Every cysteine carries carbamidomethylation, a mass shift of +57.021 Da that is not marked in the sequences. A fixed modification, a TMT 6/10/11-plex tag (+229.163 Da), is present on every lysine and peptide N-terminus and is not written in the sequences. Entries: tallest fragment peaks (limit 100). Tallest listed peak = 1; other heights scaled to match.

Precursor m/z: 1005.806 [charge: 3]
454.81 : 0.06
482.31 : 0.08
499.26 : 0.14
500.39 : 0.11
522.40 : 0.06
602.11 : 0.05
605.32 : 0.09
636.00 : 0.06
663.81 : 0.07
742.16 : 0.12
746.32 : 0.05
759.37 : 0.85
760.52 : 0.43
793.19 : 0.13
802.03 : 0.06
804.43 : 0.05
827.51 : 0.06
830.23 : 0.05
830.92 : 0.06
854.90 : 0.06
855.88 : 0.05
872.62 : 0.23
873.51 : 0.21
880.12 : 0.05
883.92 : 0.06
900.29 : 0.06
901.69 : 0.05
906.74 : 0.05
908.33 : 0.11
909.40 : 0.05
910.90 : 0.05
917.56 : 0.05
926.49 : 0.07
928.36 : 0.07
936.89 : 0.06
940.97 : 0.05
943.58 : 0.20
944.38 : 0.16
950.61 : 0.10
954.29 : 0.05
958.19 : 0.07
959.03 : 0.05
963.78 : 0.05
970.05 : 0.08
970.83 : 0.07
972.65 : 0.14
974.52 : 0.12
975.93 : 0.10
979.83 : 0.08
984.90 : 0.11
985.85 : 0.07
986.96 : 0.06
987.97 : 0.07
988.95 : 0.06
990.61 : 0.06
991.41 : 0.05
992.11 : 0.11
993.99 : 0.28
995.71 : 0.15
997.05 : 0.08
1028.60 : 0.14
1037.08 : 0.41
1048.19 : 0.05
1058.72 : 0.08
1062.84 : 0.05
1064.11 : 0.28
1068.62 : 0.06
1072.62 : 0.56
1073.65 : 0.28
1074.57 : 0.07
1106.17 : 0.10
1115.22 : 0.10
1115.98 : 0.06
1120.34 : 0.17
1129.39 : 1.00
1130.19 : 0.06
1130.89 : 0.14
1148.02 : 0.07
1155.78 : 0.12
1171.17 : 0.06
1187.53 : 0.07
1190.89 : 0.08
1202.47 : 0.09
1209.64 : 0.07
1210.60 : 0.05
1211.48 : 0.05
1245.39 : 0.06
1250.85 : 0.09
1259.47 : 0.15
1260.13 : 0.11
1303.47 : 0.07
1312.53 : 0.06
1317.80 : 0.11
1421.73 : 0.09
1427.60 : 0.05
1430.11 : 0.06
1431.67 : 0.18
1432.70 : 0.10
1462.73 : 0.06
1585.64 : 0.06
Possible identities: {"YELCLSCFETCNHEALPYPVQR": "almost certain"}
Mods: only the fixed ones
Chemical formula: C129[13C]4H200N33[15N]O40S3
Bond coverage: 11 of 21
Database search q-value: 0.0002
Protein match: Clu domain-containing protein (PAPYR_4620, A0ABQ8UJD3)
Residues: 1527-1548
Species: Paratrimastix pyriformis
Residues the ladder does not order: Y1-E2, L3-L5, F8-E9, T10-N12, P17-Y18, P19-R22
Annotation:
482.31	y4-NH3
499.26	y4
522.40	b2
605.32	y10++
759.37	y6
760.52	y6 M+1
793.19	y13++
872.62	y7
908.33	b5
909.40	b5 M+1
943.58	y8
972.65	b13++
995.71	b6
1037.08	b14++
1072.62	y9
1073.65	y9 M+1
1129.39	b16++
1155.78	b7
1209.64	y10
1210.60	y10 M+1
1259.47	b18++
1431.67	b9
1432.70	b9 M+1

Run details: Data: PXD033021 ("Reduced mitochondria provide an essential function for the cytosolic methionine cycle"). Species: Paratrimastix pyriformis. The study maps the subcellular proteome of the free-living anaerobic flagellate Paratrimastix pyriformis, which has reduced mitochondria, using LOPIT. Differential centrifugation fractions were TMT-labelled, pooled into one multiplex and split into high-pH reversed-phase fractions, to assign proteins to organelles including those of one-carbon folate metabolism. Sample details: material: cells; tmt channels: differential centrifugation subcellular fractions (LOPIT). The proteins underwent trypsin digestion. Spectra from Orbitrap Fusion, fragmentation method CID. Expect fragment mass errors of up to 0.5 m/z.